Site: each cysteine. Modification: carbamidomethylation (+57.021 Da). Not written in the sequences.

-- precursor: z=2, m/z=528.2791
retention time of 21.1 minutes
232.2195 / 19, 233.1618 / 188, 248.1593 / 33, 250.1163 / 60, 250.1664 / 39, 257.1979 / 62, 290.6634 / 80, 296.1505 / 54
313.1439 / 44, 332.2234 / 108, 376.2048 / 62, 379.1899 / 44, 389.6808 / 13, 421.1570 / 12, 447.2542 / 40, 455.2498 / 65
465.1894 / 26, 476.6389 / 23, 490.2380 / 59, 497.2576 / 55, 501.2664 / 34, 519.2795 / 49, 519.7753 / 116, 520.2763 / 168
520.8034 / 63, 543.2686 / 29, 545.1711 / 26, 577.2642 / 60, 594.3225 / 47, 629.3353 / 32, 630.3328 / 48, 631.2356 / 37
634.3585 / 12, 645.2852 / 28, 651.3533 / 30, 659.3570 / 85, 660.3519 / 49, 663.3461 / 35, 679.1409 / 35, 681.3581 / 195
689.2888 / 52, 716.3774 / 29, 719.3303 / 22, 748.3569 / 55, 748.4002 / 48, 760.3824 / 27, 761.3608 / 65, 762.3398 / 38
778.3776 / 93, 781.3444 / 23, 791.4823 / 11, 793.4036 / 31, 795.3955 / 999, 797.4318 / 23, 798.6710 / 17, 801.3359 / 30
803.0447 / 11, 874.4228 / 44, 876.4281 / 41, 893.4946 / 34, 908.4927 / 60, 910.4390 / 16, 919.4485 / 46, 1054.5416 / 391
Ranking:
  FINSFDGKK (confident)
Molecular formula: C49H74N12O14 | Precursor mass error: -1.0 ppm | Measured neutral mass: 1054.544 Da | Residues whose order the peaks leave open: none
Annotation:
332.22	y3 +GKK
447.25	y4 +D
594.32	y5 +F
681.36	y6 +S
795.40	y7 +N
908.49	y8 +I
781.34	b7
257.20	y2-H2O
663.35	y6-H2O
778.38	y7-NH3
233.16	a2
519.28	precursor-H2O(2+)
519.78	precursor-NH3(2+)

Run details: The sample under study is from Flavobacterium johnsoniae. Experimental condition: medium: CYE medium. The protease here was trypsin. Spectra were acquired on timsTOF Pro.